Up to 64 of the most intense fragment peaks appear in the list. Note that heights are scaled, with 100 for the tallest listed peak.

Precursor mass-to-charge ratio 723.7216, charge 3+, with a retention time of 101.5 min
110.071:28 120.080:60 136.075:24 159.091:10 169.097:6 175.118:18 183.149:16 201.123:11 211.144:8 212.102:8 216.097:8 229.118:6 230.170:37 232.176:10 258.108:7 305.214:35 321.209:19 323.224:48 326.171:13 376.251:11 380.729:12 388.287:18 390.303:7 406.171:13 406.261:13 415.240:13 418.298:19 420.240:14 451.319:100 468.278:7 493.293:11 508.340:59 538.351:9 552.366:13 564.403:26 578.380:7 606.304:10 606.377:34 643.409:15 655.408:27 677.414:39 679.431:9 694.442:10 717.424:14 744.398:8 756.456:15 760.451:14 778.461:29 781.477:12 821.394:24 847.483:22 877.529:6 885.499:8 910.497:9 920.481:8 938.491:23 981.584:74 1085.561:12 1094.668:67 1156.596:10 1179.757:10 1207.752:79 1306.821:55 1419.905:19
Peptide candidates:
#1 [TMTpro]-TSLATC[Carbamidomethyl]FAQETFGK[TMTpro] (0.99)
Formula: C84[13C]14H155N19[15N]4O29S
Monoisotopic mass: 2168.1433 Da
Mass error: -0.1 ppm
Bond coverage: 13 of 13
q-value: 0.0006
Protein match: Ras-related protein Rab-28 (Rab28, Q99KL7)
Species: Mus musculus
Precursor neutral mass: 2168.143 Da
Residues the ladder does not order: none
Assigned peaks: 120.080 [imm. F], 305.214 [whole tag], 406.261 [b1], 451.319 [y1], 493.293 [b2], 508.340 [y2], 578.380 [a3], 606.377 [b3], 655.408 [y3], 677.414 [b4], 756.456 [y4], 760.451 [b5-H2O], 778.461 [b5], 885.499 [y5], 910.497 [a6], 920.481 [b6-H2O], 938.491 [b6], 1085.561 [b7], 1156.596 [b8]

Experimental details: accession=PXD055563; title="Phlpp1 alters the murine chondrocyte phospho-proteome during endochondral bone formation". Sample organism: Mus musculus. Recorded for this sample: material: chondrocytes; extract: total protein (unenriched); fraction: 12. Proteins were proteolysed with trypsin. Acquisition was done on Orbitrap Fusion Lumos.